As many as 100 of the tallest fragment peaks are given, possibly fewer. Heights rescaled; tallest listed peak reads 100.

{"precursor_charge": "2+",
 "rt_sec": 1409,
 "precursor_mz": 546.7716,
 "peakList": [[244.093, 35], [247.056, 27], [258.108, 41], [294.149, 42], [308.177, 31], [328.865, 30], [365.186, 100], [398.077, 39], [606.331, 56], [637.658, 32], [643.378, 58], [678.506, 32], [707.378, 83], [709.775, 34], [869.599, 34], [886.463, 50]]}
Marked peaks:
internal DQ 244.09
b3 258.11
y2 294.15
y3 365.19
y5 606.33
y6-64 643.38
y6 707.38
y8-64 886.46
Best hit: AADQTLQAM(ox)K (high)
Share of listed intensity explained: 64% | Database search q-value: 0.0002 | Organism: Chlorobaculum tepidum

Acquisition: The material is from Chlorobaculum tepidum TLS. Recorded for this sample: material: extracellular sulfur globules; time: 40 hours post incubation. The proteins were cleaved with trypsin. Fragmentation: HCD.